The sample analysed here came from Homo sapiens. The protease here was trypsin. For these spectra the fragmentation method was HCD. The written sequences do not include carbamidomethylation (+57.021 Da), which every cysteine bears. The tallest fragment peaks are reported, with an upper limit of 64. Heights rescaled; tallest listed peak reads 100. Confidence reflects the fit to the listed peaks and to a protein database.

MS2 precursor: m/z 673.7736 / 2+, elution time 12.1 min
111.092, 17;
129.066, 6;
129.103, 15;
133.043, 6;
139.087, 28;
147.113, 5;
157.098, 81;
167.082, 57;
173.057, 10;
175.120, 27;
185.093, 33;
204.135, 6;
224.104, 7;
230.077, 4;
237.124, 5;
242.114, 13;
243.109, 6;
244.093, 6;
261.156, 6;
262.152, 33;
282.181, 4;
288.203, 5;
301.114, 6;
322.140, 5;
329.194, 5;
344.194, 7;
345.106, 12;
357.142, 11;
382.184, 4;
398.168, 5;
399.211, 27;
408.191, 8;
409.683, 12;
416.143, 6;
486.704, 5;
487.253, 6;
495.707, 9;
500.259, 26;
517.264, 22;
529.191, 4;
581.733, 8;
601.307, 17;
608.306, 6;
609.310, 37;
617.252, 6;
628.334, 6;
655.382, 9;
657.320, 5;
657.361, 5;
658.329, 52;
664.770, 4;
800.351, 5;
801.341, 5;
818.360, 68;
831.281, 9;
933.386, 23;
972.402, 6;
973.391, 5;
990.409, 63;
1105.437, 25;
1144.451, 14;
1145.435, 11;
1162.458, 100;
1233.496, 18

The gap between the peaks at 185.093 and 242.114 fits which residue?
Subtraction gives 57.021, which matches the residue mass of glycine (G) (57.021).

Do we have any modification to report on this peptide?
Yes, specifically acetylation on the N-terminus.

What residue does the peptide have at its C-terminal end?
Residue: arginine (R).

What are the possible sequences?
(+42.01)-AAGDGDCGTTHSR
Certainty: 99%

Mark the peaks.
internal-AG 129.066, imm C(cam) 133.043, a2 157.098, b2-H2O 167.082, internal-GD 173.057, y1 175.120, b2 185.093, b3-H2O 224.104, internal-GDG 230.077, b3 242.114, internal-AGD 244.093, y2 262.152, internal-AGDG 301.114, internal-GDGD 345.106, b4 357.142, y3-NH3 382.184, y3 399.211, y7++ 409.683, y9-H2O++ 486.704, y9++ 495.707, y4 500.259, b6 529.191, y11++ 581.733, y5 601.307, y12++ 617.252, y6 658.329, precursor-H2O++ 664.770, y7-H2O 800.351, y7 818.360, y8 933.386, y9-H2O 972.402, y9-NH3 973.391, y9 990.409, y10 1105.437, y11-H2O 1144.451, y11-NH3 1145.435, y11 1162.458, y12 1233.496

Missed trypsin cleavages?
None were missed.

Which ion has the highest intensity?
The peak at m/z 1162.458 is assigned to y11, which represents the last 11 residues (GDGDCGTTHSR), charge 1+.

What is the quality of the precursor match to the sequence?
The computed m/z is 673.7731; the error is therefore +0.7 ppm.